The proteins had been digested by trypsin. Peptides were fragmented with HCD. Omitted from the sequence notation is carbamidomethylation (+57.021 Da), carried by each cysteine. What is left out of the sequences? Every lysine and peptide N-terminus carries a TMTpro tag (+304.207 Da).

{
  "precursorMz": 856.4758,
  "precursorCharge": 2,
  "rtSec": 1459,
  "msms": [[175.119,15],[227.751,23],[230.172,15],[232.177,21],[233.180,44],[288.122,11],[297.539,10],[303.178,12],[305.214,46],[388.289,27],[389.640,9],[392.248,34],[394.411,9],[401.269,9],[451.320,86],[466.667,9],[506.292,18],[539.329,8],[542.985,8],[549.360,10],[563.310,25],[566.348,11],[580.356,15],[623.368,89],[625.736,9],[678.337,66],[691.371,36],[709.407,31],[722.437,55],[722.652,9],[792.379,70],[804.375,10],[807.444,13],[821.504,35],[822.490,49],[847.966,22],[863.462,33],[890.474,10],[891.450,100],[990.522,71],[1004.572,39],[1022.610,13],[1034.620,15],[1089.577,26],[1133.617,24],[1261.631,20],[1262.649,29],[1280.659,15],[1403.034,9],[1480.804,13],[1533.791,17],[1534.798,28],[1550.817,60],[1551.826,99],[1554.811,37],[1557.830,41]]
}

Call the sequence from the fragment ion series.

Precursor (2+) at m/z 856.4758: neutral mass 1710.937 Da.

Reading the y ions from the C-terminus, with water plus a proton (19.018) as the start:
y1 451.320: +432.302 = K(+304.21)
y2 566.348: +115.028 = D
y3 623.368: +57.020 = G
y4 722.437: +99.069 = V
y5 821.504: +99.067 = V
y7 1034.620: +213.116 = maybe G + R, or N + V; order not shown
What is left from the last y ion to MH+: 677.32 = unidentified residues

b series, N-terminal end first, starting from the mass of a proton (1.007):
b1 392.248: +391.241 = S with the terminal +304.21
b2 506.292: +114.044 = N
b3 563.310: +57.018 = G
b4 678.337: +115.027 = D
b5 792.379: +114.042 = N
b6 891.450: +99.071 = V
b7 990.522: +99.072 = V
b8 1089.577: +99.055 = V
b10 1261.631: +172.054 = maybe D + G; order not shown
(MH+ - H2O) less the final b ion: 432.30 = K(+304.21)

This spectrum was matched to SNGDNVVVGDK, which has a computed mass of 1710.940 Da.

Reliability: 99%
Assigned peaks: 305.21 [cleaved tag]; 392.25 [b1]; 451.32 [y1]; 506.29 [b2]; 563.31 [b3]; 566.35 [y2]; 623.37 [y3]; 678.34 [b4]; 722.44 [y4]; 792.38 [b5]; 821.50 [y5]; 847.97 [prec-NH3++]; 891.45 [b6]; 990.52 [b7]; 1034.62 [y7]; 1089.58 [b8]; 1261.63 [b10]